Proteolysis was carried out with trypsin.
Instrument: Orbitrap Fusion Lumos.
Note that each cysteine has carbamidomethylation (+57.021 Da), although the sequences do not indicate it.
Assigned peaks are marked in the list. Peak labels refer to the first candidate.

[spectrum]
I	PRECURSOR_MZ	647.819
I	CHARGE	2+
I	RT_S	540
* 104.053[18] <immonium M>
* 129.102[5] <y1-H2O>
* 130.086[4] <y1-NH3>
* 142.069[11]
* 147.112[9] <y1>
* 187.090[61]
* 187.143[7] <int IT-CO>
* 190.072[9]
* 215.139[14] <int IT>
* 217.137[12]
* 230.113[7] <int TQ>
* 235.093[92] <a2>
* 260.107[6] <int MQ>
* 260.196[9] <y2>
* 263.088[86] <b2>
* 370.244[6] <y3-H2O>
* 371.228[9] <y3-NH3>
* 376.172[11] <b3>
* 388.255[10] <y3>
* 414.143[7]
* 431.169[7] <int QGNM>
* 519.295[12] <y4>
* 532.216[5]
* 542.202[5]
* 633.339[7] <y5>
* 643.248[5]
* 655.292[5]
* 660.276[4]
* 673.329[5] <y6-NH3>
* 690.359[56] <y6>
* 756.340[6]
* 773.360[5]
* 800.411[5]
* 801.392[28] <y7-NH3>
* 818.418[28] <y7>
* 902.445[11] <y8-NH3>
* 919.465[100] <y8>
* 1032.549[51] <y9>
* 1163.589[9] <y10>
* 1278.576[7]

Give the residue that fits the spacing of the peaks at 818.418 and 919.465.
The match is threonine (T): gap 101.047, residue mass 101.048.

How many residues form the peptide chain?
The peptide has 11 residues.

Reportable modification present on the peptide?
No reportable modification.

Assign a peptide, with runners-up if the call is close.
MMITQGNMQLK
Certainty: 99%
Competing matches: none in contention